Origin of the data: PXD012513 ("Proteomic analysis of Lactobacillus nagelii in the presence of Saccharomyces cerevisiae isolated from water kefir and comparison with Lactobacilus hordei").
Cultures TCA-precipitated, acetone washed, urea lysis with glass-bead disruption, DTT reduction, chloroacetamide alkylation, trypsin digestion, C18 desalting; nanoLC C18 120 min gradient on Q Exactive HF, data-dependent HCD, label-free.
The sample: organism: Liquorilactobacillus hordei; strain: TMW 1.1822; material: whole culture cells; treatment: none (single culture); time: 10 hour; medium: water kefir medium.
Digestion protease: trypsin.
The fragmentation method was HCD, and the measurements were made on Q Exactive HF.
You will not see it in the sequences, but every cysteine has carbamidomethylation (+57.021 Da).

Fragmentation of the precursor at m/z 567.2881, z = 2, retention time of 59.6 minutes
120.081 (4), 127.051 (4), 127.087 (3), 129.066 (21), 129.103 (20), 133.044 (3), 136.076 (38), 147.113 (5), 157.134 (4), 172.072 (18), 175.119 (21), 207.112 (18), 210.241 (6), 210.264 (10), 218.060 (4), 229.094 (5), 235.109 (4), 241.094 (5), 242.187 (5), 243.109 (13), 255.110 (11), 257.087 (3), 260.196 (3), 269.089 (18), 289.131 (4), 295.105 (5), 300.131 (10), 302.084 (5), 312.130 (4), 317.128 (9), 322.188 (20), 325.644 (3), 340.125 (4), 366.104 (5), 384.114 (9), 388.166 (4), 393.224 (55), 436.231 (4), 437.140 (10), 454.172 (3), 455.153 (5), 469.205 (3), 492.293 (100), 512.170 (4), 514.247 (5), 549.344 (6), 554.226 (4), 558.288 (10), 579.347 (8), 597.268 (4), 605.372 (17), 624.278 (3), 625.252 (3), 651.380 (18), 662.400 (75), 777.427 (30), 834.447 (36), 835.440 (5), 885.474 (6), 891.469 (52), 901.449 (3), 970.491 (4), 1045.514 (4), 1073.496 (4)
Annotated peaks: 175.119 (y1); 322.188 (y2); 393.224 (y3); 492.293 (y4); 605.372 (y5); 662.400 (y6); 777.427 (y7); 834.447 (y8); 891.469 (y9); 129.066 (b2); 243.109 (b3); 300.131 (b4); 1045.514 (y11-NH3); 340.125 (b5-NH3); 454.172 (b6-H2O); 455.153 (b6-NH3); 512.170 (b7-NH3); 624.278 (b8-H2O); 558.288 (prec-H2O^2); 172.072 (internal GN); 229.094 (internal GNG); 120.081 (immonium F)
Candidate: AGNGGDGIVAFR [secure]
Calculated monoisotopic mass: 1132.5625 Da | Precursor mass error: -0.8 ppm | Protein's organism: Liquorilactobacillus hordei | Observed mass: 1132.562 Da